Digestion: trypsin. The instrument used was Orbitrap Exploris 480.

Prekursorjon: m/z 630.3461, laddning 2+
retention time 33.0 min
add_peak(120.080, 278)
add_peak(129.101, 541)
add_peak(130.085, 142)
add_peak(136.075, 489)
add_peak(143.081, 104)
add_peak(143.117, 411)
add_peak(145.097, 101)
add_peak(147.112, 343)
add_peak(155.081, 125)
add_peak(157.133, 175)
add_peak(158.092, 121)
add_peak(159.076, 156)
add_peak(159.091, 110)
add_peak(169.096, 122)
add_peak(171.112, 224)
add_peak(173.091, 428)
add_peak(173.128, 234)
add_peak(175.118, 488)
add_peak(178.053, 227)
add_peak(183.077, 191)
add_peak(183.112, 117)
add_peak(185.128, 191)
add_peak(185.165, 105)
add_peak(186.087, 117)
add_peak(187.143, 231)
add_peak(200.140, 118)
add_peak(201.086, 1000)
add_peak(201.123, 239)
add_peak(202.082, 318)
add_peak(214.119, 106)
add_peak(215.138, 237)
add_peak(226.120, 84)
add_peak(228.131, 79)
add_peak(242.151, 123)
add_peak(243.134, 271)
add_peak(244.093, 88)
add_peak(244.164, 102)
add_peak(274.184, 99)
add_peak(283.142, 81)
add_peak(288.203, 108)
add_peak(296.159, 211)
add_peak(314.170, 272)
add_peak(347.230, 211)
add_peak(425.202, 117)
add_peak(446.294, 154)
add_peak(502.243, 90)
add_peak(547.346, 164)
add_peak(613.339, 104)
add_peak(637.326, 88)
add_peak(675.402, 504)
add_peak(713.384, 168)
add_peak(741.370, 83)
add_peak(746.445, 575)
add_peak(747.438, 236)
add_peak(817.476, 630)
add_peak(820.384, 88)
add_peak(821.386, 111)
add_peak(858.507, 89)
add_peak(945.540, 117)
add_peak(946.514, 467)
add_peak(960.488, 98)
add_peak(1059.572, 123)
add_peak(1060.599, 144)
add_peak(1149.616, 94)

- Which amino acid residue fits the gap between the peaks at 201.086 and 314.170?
  The step is 113.084; leucine or isoleucine (L/I) has residue mass 113.084 and matches it.

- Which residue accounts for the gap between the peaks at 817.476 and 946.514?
  Spacing 129.038 -> glutamate (E), residue mass 129.043.

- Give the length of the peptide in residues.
  Residues: 13.

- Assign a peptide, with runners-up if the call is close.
  EALEAAGATVTVK (confident, 99%)

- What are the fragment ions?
  201.09 = b2 | 817.48 = y9 | 746.45 = y8 | 129.10 = y1-H2O | 675.40 = y7 | 946.51 = y10 | 173.09 = a2 | 147.11 = y1 | 314.17 = b3 | 296.16 = b3-H2O | 347.23 = y3 | 183.08 = b2-H2O | 547.35 = y5 | 446.29 = y4 | 130.09 = y1-NH3 | 425.20 = b4-H2O

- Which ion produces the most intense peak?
  The identity of the m/z 201.086 peak is b2: the first 2 residues (EA), charge 1+.

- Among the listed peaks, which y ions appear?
  y1, y3, y4, y5, y7, y8, y9 and y10.

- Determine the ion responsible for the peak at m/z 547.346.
  m/z 547.346 = y5; the last 5 residues (TVTVK), charge 1+.